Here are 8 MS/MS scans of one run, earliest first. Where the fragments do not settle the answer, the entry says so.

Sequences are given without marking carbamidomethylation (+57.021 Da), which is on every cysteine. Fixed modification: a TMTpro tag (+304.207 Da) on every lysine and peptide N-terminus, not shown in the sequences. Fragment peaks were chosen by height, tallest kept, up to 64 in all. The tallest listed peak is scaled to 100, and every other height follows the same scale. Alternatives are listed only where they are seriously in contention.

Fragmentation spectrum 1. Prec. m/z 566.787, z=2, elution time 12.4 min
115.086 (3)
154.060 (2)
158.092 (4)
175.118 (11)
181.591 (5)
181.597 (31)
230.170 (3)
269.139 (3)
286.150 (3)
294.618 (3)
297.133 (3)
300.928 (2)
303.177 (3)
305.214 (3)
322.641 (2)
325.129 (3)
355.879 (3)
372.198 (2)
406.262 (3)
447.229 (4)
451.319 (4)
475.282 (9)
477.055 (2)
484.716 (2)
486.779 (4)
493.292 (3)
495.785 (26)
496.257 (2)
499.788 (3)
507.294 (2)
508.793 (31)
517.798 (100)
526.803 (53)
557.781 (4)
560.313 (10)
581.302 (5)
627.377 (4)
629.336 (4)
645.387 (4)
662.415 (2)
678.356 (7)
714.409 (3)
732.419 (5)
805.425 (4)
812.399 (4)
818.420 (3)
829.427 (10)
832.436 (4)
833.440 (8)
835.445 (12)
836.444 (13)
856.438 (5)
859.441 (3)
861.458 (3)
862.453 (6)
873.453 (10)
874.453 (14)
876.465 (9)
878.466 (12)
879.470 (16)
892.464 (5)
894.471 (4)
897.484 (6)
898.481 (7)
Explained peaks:
158.09  y1-NH3+
175.12  y1+
286.15  y2-NH3+
303.18  y2+
305.21  whole tag
372.20  y3-H2O+
406.26  b1+
447.23  y4+
475.28  b2-H3PO4+
517.80  parent-H3PO4++
557.78  parent-H2O++
560.31  y5+
629.34  y6-H3PO4+
645.39  b4-H3PO4+
732.42  b5-H3PO4+
Top candidate: TS(+79.97)LGSQR (confident, 98%)
Modifications: phosphorylation on S2
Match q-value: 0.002
Taxon: Mus musculus
Order not fixed by the main ion series: G4-S5

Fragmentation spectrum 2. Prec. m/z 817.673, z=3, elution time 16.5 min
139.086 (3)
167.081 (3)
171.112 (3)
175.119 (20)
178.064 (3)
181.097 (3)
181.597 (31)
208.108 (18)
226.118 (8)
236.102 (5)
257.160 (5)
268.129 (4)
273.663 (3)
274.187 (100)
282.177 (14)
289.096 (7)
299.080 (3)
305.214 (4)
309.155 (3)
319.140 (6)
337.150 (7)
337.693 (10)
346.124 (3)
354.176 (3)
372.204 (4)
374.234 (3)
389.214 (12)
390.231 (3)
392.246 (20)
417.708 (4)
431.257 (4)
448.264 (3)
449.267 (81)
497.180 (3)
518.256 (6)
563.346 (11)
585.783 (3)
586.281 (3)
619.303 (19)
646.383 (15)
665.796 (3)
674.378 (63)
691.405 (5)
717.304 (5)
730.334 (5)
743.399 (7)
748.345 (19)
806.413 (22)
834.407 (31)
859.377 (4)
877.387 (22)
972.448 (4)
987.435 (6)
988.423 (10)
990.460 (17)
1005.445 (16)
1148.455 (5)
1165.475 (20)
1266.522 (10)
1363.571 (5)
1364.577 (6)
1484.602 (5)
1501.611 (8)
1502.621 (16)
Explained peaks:
175.12  y1+
226.12  internal PQ
257.16  y2-NH3+
274.19  y2+
289.10  internal QC
305.21  whole tag
346.12  internal TED
389.21  y3+
392.25  b1+
431.26  b2-H2O+
449.27  b2+
518.26  y4+
619.30  y5+
646.38  a4+
674.38  b4+
730.33  y6-H2O+
748.35  y6+
806.41  a5+
834.41  b5+
859.38  y7-H2O+
877.39  y7+
987.44  y8-H2O+
988.42  y8-NH3+
990.46  b7-H3PO4+
1005.45  y8+
1148.46  y9-NH3+
1165.48  y9+
1266.52  y10+
1363.57  y11+
1364.58  y11+ M+1
Top candidate: SGPQCSS(+79.97)PTCQEETEDVR (fairly confident, 85%); or SGPQCS(+79.97)SPTCQEETEDVR (doubtful, 10%)
Localization is not certain.
Modifications: phosphorylation on S7
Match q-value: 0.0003
Taxon: Mus musculus
Order not fixed by the main ion series: P3-Q4, S6-S7

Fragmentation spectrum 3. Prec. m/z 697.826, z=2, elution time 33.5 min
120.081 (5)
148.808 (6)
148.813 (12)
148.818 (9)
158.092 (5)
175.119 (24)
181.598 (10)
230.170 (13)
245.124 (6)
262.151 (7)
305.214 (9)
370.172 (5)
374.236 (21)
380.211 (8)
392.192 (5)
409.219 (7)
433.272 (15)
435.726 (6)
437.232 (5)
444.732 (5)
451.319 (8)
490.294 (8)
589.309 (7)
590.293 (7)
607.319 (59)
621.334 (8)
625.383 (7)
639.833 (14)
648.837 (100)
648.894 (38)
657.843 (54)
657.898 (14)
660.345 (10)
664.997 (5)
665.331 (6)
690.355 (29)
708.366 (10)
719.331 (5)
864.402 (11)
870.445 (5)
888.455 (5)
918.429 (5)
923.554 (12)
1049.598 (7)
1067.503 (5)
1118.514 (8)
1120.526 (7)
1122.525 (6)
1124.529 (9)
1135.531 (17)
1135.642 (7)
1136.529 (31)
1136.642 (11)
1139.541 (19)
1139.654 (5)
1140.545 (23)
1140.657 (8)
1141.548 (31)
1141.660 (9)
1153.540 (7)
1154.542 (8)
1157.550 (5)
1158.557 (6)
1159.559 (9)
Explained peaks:
120.08  immonium F
158.09  y1-NH3+
175.12  y1+
245.12  y2-NH3+
262.15  y2+
305.21  whole tag
392.19  y3-NH3+
409.22  y3+
433.27  b1+
490.29  b2+
589.31  y5-H2O+
590.29  y5-NH3+
607.32  y5+
621.33  b3+
648.84  parent-H3PO4++
690.36  b4-H3PO4+
864.40  y8-H3PO4+
888.46  b6-H3PO4+
Top candidate: QGMS(+79.97)PTFSR (confident, 99%)
Modifications: phosphorylation on S4
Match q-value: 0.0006
Taxon: Mus musculus
Order not fixed by the main ion series: P5-T6

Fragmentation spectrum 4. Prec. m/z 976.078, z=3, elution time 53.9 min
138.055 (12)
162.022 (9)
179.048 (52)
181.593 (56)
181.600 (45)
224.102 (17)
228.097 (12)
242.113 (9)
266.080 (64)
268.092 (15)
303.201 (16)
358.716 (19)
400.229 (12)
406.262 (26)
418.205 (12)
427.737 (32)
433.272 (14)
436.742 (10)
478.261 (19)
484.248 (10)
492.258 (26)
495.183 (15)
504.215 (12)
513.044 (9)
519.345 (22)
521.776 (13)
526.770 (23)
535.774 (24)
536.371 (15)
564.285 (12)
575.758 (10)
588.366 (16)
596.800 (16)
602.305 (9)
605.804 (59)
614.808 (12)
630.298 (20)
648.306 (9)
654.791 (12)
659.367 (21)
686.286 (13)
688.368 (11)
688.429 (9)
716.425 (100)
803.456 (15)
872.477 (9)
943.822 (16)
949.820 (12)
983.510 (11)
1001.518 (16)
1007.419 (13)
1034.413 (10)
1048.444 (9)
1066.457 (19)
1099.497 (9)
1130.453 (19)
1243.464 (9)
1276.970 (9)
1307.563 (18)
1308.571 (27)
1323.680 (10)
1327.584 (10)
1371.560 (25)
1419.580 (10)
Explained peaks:
179.05  y1+
224.10  internal PSG-H2O
242.11  internal PSG
266.08  y2+
406.26  b1+
519.35  b2+
588.37  b3-H3PO4+
686.29  y13++
716.43  b4-H3PO4+
803.46  b5-H3PO4+
1066.46  y10-CH4SO+
1099.50  b7-H3PO4+
1130.45  y10+
1307.56  y13-CH4SO+
1308.57  y13-CH4SO+ M+1
1371.56  y13+
Top candidate: TLS(+79.97)QSS(+79.97)ESGTLPSGPPGHTM(+15.99)EVSC (tentative, 55%); or TLS(+79.97)QSSES(+79.97)GTLPSGPPGHTM(+15.99)EVSC (doubtful, 15%); or TLS(+79.97)QSSESGT(+79.97)LPSGPPGHTM(+15.99)EVSC (doubtful, 10%); or none of these (doubtful, 20%)
Localization is not certain.

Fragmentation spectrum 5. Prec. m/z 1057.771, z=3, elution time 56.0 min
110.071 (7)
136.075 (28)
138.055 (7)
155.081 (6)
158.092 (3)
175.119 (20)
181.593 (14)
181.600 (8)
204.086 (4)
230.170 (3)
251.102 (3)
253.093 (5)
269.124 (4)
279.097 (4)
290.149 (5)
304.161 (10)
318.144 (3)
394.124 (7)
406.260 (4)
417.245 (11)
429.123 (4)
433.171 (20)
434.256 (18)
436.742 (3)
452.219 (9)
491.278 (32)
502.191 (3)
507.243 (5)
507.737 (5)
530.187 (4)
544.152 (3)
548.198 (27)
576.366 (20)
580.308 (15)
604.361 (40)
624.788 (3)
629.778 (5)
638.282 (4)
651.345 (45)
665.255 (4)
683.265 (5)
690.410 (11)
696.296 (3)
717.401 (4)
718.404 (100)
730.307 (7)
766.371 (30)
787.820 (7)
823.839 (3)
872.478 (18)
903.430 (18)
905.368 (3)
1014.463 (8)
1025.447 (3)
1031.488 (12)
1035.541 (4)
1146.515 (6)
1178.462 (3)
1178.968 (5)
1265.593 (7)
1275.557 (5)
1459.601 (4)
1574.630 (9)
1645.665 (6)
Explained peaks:
110.07  immonium H
136.08  immonium Y
155.08  internal PG
158.09  y1-NH3+
175.12  y1+
251.10  internal YD-CO
253.09  internal HD
269.12  internal NPG
279.10  internal YD
304.16  y2+
318.14  internal PGY
394.12  internal YDD
406.26  a1+
417.25  y3+
433.17  internal PGYD
434.26  b1+
452.22  y7++
491.28  b2+
507.24  y8-H2O++
507.74  y8-NH3++
548.20  internal PGYDD
576.37  a3+
580.31  y4+
604.36  b3+
638.28  y10++
651.35  y5+
690.41  a4+
718.40  b4+
730.31  y12-H3PO4++
766.37  y6+
787.82  y13-H3PO4++
872.48  b6+
903.43  y7+
1014.46  y8-NH3+
1031.49  y8+
1035.54  b7+
1146.52  y9+
1178.46  y20-H3PO4++
1178.97  y20-H3PO4++ M+1
1265.59  b9+
1275.56  y10+
1459.60  y12-H3PO4+
1574.63  y13-H3PO4+
1645.67  y14-H3PO4+
Top candidate: EGINPGYDDYADS(+79.97)DEDQHDAYLER (confident, 99%)
Modifications: phosphorylation on S13
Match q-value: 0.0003
Taxon: Mus musculus
Order not fixed by the main ion series: P5-G6, Y10-D14

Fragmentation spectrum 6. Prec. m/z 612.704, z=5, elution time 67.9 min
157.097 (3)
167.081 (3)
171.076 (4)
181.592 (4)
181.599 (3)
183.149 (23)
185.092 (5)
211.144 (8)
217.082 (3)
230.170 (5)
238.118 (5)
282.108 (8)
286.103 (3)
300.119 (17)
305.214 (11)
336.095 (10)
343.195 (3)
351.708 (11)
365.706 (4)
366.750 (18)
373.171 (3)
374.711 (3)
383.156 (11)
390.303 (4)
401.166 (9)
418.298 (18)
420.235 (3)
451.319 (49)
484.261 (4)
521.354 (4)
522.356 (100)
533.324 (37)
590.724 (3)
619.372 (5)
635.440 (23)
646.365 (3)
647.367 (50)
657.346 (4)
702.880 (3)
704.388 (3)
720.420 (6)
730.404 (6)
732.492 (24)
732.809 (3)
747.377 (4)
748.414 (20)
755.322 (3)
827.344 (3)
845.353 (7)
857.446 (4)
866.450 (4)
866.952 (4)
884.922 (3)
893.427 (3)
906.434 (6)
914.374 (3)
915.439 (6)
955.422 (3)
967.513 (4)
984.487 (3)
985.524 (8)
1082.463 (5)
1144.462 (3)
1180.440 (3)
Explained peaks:
157.10  internal SP-CO
167.08  internal SP-H2O
183.15  internal PI-CO
185.09  internal SP
211.14  internal PI
217.08  internal DT
282.11  internal PSD-H2O
300.12  internal PSD
305.21  whole tag
336.10  internal PAS(+79.97)
366.75  y4++
390.30  a1+
401.17  internal PSDT
418.30  b1+
451.32  y1+
522.36  y2+
533.32  b2+
619.37  a3+
635.44  y3+
647.37  b3+
720.42  a4+
730.40  b4-H2O+
732.49  y4+
748.41  b4+
915.44  b14-H3PO4++
955.42  b14-H2O++
985.52  b7-H3PO4+
Top candidate: LDNTPAS(+79.97)PPRSPT(+79.97)EPSDTPIAK (tentative, 40%); or LDNTPAS(+79.97)PPRS(+79.97)PTEPSDTPIAK (doubtful, 20%); or LDNTPASPPRS(+79.97)PT(+79.97)EPSDTPIAK (doubtful, 10%); or LDNTPAS(+79.97)PPRSPTEPSDT(+79.97)PIAK (doubtful, 5%); or none of these (doubtful, 25%)
Localization is not certain.

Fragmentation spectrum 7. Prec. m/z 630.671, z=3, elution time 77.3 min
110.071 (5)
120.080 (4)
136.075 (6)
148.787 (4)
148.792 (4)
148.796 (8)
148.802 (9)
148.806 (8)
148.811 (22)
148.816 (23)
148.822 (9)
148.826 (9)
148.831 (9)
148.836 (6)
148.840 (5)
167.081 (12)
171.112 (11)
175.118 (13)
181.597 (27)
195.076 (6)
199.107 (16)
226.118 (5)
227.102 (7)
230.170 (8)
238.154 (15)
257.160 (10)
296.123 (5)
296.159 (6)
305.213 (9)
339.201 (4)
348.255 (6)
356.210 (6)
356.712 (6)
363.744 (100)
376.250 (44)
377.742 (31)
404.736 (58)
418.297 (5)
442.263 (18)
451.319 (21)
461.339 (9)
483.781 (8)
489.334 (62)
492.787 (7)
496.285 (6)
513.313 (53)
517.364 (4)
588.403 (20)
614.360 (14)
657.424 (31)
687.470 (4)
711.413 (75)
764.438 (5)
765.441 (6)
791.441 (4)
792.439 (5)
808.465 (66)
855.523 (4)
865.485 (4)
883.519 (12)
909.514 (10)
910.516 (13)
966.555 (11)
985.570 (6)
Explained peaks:
171.11  internal TP-CO
175.12  y1+
199.11  internal TP
226.12  internal PGA
227.10  internal PE
257.16  y5++
296.16  internal TPP
305.21  whole tag
339.20  internal PGAL
348.26  a1+
356.21  y7++
376.25  b1+
404.74  y8++
461.34  a2+
489.33  b2+
496.29  y5-NH3+
513.31  y5+
588.40  b3+
614.36  y6+
657.42  b4-H3PO4+
711.41  y7+
791.44  y8-NH3+
808.47  y8+
883.52  b6-H3PO4+
909.51  y9+
Top candidate: ALVS(+79.97)PETPPTPGALR (confident, 99%)
Modifications: phosphorylation on S4
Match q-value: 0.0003
Taxon: Mus musculus
Order not fixed by the main ion series: S4-E6, P11-L14

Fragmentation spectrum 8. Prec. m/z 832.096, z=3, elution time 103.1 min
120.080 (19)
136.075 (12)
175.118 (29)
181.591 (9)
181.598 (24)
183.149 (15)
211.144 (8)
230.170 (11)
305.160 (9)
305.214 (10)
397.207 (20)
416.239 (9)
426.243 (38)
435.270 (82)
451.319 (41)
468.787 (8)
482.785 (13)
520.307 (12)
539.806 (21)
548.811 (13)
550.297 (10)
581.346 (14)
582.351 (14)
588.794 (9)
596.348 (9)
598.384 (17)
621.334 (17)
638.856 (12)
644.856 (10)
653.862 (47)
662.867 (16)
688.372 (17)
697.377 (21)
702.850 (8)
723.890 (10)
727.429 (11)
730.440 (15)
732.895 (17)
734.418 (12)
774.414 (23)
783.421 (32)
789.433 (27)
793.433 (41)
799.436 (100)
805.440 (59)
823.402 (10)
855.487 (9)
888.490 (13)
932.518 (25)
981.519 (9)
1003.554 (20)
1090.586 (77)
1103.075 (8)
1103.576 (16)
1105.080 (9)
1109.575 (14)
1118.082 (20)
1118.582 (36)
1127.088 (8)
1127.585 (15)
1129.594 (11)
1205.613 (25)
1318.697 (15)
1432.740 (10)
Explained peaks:
120.08  immonium F
175.12  y1+
183.15  internal PI-CO
211.14  internal PI
305.16  y2-NH3+
305.21  whole tag
397.21  internal PIAD
416.24  y7++
426.24  b5-H3PO4++
435.27  y3+
482.79  b6-H3PO4++
539.81  b7-H3PO4++
550.30  y4+
581.35  b2-NH3+
588.79  b7++
596.35  b8-H3PO4++
621.33  y5+
653.86  b9-H3PO4++
697.38  b10-H3PO4++
702.85  b9++
732.90  b11-H3PO4++
734.42  y6+
783.42  b12-H3PO4++
799.44  parent-H3PO4+++
823.40  b12-H2O++
888.49  b14-H3PO4++
932.52  y8+
981.52  b16-H3PO4++
1003.55  y9+
1090.59  y10+
1205.61  y11+
1318.70  y12+
1432.74  y13+
Top candidate: HRPSS(+79.97)LNLDSATPIADLFR (leaning, 80%); or HRPS(+79.97)SLNLDSATPIADLFR (doubtful, 15%)
Localization is not certain.
Taxon: Mus musculus

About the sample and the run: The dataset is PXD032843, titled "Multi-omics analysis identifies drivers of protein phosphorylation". The sample under study is from Mus musculus. The study asks which genetic factors drive protein phosphorylation across genetically diverse mice. Heart, kidney and liver from one male and one female mouse of each of 58 Collaborative Cross strains were profiled for proteins, phosphopeptides and transcripts. Phosphorylation QTL were mapped and mediation analysis identified kinases and other regulators. Each run is a TMT multiplex of many mice. The proteins were cleaved with trypsin. Spectra were acquired by HCD fragmentation.